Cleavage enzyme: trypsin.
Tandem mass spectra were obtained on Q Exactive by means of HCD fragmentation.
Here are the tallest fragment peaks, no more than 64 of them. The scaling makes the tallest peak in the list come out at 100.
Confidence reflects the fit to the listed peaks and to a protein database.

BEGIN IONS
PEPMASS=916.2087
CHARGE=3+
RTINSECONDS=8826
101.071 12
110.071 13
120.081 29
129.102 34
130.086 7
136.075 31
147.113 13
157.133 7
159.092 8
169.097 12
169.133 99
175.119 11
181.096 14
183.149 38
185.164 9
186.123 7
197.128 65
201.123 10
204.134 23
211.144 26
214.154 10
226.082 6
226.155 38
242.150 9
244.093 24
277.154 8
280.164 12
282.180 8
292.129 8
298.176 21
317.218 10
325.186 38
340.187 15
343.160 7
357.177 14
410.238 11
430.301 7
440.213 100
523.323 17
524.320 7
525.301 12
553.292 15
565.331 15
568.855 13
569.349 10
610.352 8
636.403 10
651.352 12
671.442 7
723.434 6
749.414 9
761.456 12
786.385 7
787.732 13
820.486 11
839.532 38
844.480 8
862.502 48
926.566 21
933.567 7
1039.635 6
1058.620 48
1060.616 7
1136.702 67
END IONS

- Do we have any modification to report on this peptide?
  Negative.

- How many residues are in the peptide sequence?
  It contains 26 residues.

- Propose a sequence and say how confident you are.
  PVPKPIEPTVPVQDLPLSPALQLIGK (confidence 0.90); PVPKPIETPVPVQDLPLSPALQLIGK (confidence 0.10)

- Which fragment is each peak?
  147.113: y1+; 204.134: y2+; 317.218: y3+; 430.301: y4+; 671.442: y6+; 839.532: y8+; 926.566: y9+; 1136.702: y11+; 568.855: y11++; 197.128: b2+; 761.456: b7+; 1058.620: b10+; 749.414: b14++; 129.102: y1-H2O+; 130.086: y1-NH3+; 186.123: y2-H2O+; 169.133: a2+; 280.164: internal-PTV-H2O; 282.180: internal-PAL; 298.176: internal-PTV; 325.186: internal-PVQ; 340.187: internal-PIE; 343.160: internal-VQD; 357.177: internal-QDL; 410.238: internal-PALQ; 440.213: internal-PVQD; 523.323: internal-PALQL; 565.331: internal-PKPIE; 636.403: internal-PALQLI; 101.071: Q immonium

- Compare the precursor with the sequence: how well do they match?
  Calc. m/z 916.2088, error -0.1 ppm.